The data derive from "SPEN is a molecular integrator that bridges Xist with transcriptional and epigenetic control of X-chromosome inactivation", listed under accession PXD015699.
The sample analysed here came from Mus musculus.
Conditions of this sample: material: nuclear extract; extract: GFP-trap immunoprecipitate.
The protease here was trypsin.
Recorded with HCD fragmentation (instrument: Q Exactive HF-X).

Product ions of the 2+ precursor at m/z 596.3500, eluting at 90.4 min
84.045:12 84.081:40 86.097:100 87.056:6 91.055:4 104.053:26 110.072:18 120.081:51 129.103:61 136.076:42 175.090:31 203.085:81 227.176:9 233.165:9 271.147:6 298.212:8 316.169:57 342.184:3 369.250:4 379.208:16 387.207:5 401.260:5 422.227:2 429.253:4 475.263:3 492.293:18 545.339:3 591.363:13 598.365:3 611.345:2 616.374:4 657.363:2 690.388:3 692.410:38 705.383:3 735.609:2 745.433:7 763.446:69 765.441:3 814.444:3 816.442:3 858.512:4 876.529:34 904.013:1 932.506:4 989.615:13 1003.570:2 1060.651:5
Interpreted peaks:
m/z 379.208: y_3
m/z 492.293: y_4
m/z 591.363: y_5
m/z 692.410: y_6
m/z 763.446: y_7
m/z 876.529: y_8
m/z 989.615: y_9
m/z 1060.651: y_10
m/z 203.085: b_2
m/z 316.169: b_3
m/z 429.253: b_4
m/z 475.263: y_4-NH3
m/z 745.433: y_7-H2O
m/z 858.512: y_8-H2O
m/z 175.090: a_2
m/z 401.260: a_4
m/z 227.176: internal-LL
m/z 298.212: internal-ALL
m/z 369.250: internal-ALLA
m/z 86.097: imm(L/I)
m/z 104.053: imm(M)
m/z 120.081: imm(F)
Call: MALLATVLGRF
Certainty: very strong
Mods: none | Error: +0.8 ppm | Explained intensity: 71% | Bond coverage: 8 of 10 | Source protein: Multifunctional protein CAD (Cad, B2RQC6) | Organism: Mus musculus | Neutral mass: 1190.685 Da